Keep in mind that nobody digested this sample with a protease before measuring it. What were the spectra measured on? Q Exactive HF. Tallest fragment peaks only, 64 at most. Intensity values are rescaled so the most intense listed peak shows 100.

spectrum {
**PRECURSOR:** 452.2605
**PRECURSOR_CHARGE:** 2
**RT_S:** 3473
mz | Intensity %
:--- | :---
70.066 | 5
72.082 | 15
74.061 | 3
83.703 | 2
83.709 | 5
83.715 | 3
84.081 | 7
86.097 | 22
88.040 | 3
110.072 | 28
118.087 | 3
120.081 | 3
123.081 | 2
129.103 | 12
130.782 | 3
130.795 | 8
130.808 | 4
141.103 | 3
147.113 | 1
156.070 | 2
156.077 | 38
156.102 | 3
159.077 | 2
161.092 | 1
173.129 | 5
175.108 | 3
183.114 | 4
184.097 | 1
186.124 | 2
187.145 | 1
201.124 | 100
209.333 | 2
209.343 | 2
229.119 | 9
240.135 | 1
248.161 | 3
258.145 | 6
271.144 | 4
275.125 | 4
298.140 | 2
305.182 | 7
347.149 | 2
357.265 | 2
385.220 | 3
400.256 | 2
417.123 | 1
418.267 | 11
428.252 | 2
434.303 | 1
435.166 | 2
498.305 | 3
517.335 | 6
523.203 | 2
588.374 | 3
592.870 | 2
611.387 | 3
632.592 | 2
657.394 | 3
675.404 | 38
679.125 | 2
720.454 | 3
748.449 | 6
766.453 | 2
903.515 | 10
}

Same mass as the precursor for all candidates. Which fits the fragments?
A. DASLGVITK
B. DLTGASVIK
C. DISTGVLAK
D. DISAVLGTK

D, that is, DISAVLGTK. Ion types: b and y; matched: 3 for A, 4 for B, 4 for C and 8 for D.

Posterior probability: 0.99
Fragment ions:
mz,ion
201.124,a2
675.404,y7
86.097,L/I immonium
72.082,V immonium
129.103,y1-H2O
418.267,y4
903.515,prec
229.119,b2
305.182,y3
84.081,K-NH3 immonium
258.145,SAV internal
517.335,y5
657.394,y7-H2O
88.040,a1
248.161,y2
588.374,y6
74.061,T immonium
400.256,y4-H2O
298.140,b3-H2O
159.077,SA internal
240.135,SAV-H2O internal
147.113,y1